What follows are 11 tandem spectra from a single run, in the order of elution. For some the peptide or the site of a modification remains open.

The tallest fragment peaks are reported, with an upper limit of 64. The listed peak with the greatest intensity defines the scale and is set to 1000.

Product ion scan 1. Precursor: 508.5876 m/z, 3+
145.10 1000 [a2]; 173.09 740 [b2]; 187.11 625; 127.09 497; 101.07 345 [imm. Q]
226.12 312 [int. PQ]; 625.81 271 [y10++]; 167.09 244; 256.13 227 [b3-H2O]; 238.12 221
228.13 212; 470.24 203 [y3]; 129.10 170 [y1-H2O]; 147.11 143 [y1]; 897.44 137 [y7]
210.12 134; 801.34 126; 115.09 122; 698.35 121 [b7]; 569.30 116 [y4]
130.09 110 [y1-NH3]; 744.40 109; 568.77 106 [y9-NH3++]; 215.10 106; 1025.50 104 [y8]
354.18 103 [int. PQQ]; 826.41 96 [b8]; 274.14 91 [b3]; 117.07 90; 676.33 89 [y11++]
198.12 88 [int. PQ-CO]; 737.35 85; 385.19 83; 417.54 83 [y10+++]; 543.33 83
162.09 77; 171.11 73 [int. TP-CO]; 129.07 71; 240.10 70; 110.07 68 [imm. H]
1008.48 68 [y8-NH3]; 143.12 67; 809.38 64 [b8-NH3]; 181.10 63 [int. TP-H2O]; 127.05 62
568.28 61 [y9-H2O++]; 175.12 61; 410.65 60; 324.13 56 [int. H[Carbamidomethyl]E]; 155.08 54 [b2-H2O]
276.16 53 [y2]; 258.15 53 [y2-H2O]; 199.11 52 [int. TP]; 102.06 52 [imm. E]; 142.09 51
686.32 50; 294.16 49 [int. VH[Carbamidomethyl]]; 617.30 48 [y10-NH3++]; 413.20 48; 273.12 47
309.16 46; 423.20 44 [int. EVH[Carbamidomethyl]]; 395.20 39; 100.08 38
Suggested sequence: TATPQQAQEVH[Carbamidomethyl]EK 0.75

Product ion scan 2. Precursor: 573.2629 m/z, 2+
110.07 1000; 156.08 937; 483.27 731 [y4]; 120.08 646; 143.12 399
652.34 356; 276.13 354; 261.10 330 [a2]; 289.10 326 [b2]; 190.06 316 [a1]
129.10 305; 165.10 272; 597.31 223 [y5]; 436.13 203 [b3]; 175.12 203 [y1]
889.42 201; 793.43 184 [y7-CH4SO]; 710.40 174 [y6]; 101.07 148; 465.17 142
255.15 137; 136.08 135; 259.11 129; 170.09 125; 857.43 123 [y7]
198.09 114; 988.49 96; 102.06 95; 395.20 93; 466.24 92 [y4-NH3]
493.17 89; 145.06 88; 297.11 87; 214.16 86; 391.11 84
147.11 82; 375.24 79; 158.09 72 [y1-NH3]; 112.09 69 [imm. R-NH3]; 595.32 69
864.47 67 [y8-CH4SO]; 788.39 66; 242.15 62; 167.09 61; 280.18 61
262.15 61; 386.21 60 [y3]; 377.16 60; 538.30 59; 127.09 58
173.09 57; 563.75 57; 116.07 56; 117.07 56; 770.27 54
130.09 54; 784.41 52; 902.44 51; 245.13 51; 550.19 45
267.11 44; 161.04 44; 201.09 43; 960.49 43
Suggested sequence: [Carbamidomethyl]-C[Carbamidomethyl]AM[Oxidation]LNPPNR 0.65

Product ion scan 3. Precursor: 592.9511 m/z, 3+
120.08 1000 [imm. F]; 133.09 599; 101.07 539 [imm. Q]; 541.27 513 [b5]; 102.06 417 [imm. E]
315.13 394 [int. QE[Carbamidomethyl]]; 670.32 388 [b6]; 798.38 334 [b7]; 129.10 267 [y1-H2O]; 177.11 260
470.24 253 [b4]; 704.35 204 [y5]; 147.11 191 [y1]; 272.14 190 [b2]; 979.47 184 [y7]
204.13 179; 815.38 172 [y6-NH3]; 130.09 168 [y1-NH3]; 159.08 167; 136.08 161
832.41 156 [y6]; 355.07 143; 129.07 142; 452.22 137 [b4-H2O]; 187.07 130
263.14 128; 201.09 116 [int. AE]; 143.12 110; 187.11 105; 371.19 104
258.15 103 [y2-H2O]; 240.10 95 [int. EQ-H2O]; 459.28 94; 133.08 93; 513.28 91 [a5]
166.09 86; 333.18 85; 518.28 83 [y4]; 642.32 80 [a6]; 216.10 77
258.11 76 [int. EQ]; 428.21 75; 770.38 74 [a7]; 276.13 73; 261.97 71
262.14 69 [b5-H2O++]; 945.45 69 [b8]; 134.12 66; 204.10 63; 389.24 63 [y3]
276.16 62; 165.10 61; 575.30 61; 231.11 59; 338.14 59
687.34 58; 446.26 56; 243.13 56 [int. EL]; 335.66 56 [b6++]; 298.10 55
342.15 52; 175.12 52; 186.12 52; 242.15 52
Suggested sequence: RDPTAEQFQE[Carbamidomethyl]ELEK 0.40; alternatively RDPTAEQFQEE[Carbamidomethyl]LEK 0.25; alternatively RDPTAEQFQEELE[Carbamidomethyl]K 0.10
The fragments leave the site open.

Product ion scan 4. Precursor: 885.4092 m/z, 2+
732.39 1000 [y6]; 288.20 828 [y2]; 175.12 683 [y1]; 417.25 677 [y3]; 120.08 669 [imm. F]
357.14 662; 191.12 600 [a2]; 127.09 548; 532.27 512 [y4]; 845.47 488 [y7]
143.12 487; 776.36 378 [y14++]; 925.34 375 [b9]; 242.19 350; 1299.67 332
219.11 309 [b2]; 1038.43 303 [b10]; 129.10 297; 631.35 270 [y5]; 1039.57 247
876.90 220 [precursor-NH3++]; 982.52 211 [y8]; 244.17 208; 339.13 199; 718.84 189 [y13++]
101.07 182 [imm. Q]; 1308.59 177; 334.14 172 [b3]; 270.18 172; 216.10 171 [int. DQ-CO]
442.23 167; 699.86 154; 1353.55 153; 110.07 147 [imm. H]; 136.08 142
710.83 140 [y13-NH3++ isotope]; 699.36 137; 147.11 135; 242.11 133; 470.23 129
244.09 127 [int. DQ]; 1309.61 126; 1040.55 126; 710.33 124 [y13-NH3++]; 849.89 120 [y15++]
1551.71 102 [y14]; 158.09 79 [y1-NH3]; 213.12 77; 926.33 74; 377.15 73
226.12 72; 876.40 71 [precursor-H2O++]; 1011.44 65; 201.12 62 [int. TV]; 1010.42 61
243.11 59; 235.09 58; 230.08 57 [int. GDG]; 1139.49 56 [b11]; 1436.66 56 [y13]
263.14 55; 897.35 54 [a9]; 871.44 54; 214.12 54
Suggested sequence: AFDQD[Dehydrated]GDGHITVDELR 0.45; alternatively AFDQDGD[Dehydrated]GHITVDELR 0.45
The fragments leave the site open.

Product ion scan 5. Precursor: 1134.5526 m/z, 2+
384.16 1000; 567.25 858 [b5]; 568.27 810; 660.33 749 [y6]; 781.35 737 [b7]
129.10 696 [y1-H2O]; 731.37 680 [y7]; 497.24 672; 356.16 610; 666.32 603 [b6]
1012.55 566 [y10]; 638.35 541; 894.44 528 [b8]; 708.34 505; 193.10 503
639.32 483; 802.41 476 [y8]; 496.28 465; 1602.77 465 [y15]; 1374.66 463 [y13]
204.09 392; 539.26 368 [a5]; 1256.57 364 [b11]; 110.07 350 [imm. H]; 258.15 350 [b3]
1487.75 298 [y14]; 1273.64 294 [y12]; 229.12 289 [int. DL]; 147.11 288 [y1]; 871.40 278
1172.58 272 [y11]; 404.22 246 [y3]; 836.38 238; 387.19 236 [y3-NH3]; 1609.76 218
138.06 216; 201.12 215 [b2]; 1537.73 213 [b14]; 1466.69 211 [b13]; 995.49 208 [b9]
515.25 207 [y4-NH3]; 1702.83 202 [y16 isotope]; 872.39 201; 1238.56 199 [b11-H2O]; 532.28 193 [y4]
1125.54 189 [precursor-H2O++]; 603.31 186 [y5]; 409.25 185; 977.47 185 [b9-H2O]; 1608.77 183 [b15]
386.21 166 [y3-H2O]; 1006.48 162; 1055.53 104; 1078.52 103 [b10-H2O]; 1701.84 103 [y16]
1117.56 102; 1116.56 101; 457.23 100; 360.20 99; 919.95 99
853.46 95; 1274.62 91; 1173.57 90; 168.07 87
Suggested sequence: VTGDH[Carbamidomethyl]VDLTTC[Carbamidomethyl]PLAAGAQQEK 0.35; alternatively [Carbamidomethyl]-VTGDHVDLTTC[Carbamidomethyl]PLAAGAQQEK 0.25; alternatively VTGD[Carbamidomethyl]HVDLTTC[Carbamidomethyl]PLAAGAQQEK 0.10
The fragments leave the site open.

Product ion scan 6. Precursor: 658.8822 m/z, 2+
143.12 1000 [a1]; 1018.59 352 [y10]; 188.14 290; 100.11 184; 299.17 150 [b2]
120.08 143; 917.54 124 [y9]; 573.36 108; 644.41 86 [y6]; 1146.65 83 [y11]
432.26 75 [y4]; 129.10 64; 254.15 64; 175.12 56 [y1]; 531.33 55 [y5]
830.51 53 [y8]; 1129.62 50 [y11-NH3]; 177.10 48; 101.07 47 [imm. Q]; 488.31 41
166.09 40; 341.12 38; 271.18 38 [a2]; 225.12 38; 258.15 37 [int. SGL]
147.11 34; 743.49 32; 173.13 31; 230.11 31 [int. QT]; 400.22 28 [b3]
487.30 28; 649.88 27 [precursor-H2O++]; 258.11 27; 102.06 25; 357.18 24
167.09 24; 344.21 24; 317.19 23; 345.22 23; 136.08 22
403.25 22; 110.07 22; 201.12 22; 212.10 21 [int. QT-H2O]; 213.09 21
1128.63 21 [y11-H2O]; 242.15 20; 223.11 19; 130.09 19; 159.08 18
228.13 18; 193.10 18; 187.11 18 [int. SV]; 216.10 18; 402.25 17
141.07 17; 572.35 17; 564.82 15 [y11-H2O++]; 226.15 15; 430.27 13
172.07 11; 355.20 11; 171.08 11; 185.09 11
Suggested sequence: [Carbamidomethyl]-LQTSSVLVSGLR 0.85

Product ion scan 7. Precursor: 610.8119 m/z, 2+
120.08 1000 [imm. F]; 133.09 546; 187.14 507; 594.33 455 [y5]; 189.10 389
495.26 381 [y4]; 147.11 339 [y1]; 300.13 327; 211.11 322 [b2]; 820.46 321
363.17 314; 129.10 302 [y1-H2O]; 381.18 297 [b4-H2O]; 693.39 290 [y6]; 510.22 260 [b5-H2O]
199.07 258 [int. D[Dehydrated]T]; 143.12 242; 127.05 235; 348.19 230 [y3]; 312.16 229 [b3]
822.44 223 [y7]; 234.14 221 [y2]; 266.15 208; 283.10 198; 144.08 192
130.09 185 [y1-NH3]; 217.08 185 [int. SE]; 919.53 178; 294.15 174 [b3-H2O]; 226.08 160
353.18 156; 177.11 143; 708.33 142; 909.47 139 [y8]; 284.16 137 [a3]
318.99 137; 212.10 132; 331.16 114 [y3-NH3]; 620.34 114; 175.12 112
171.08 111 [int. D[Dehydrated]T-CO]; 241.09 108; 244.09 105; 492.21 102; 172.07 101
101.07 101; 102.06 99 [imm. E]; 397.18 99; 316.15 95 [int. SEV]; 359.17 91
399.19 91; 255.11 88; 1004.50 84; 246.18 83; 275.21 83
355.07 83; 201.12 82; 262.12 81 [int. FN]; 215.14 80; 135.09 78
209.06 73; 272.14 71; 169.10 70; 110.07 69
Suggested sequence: LD[Dehydrated]TSEVVFNSK 0.85

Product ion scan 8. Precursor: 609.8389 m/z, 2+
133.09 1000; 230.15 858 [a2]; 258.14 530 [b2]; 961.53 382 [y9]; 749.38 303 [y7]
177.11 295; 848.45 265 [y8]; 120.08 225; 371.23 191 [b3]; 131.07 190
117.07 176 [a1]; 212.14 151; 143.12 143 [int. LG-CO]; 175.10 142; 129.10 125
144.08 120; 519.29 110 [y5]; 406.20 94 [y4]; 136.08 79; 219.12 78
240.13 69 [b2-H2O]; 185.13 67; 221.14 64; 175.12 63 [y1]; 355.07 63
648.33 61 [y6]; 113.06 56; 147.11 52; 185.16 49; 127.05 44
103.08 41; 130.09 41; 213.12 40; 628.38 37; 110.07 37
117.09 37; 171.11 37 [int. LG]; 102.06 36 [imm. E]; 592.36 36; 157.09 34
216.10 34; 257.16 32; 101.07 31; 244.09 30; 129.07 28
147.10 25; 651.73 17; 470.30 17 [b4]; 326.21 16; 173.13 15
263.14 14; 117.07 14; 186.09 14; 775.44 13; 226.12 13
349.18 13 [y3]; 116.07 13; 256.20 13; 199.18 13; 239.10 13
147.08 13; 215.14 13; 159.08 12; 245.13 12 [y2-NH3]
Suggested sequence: [Carbamidomethyl]-SLLVTELGSSR 0.65

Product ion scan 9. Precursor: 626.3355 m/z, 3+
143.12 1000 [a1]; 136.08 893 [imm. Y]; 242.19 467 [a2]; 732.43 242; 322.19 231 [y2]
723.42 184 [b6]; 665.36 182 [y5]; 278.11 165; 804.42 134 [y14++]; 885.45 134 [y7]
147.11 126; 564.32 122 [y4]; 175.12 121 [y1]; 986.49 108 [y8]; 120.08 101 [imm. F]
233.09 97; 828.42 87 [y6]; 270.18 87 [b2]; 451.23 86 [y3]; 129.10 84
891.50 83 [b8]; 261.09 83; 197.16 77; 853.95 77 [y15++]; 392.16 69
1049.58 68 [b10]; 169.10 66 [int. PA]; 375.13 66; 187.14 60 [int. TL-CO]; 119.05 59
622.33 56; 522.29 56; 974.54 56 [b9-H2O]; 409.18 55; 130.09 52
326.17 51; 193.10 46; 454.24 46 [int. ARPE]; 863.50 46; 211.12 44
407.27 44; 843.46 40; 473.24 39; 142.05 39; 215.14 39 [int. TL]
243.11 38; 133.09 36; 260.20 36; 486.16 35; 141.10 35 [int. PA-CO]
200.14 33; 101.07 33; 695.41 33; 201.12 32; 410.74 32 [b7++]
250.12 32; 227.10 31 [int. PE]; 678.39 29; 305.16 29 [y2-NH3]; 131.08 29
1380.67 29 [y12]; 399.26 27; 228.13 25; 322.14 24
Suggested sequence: [Carbamidomethyl]-LVARPEPATGYTLEFR 0.85

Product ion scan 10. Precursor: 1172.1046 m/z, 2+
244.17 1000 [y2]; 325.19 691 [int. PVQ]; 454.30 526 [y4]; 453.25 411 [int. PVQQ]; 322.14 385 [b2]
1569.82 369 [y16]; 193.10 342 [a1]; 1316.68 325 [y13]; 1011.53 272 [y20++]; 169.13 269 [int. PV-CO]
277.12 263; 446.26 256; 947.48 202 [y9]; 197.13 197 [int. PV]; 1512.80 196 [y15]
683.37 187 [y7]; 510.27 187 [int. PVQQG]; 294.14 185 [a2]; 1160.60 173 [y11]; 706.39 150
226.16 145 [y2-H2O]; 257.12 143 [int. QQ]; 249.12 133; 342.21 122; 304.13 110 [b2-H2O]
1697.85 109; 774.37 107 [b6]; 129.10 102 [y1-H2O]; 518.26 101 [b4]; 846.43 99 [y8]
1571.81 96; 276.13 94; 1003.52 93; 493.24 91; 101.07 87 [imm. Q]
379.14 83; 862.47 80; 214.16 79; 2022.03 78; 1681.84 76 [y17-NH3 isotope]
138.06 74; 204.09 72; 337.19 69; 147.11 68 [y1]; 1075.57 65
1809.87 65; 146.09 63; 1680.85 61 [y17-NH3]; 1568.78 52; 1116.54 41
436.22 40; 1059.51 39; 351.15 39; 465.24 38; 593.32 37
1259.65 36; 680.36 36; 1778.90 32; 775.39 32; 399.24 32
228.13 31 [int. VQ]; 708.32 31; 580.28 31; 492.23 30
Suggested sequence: [Carbamidomethyl]-YTPVQQGPVGVNVTYGGDPIPK 0.70

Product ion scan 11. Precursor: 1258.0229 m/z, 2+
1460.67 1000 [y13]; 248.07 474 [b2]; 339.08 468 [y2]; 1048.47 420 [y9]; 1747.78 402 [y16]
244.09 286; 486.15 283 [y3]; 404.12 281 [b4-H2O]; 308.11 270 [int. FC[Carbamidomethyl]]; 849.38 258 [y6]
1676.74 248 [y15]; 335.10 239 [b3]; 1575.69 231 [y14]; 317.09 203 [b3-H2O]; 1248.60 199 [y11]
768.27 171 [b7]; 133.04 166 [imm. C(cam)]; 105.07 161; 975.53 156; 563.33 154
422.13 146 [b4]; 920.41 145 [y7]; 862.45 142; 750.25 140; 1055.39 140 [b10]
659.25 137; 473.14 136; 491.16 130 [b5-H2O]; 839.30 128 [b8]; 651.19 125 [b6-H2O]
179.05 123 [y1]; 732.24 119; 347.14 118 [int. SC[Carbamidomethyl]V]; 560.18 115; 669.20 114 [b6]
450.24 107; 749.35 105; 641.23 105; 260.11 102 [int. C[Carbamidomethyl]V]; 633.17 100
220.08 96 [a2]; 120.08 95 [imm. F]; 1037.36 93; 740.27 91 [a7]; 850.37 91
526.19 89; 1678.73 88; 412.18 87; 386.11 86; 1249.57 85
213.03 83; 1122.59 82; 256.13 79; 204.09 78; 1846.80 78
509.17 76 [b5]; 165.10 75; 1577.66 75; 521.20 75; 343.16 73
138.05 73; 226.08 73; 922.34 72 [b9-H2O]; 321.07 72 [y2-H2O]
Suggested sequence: SC[Carbamidomethyl]SSSC[Carbamidomethyl]VATDPDSIGAAHLIFC[Carbamidomethyl]C[Carbamidomethyl] 0.99

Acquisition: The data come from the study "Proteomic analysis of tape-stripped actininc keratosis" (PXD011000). The material is from Homo sapiens. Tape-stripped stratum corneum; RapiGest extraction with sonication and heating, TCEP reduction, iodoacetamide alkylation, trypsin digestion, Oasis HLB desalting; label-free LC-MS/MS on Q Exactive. The protease used was trypsin. Fragment spectra were generated by HCD and measured on Q Exactive.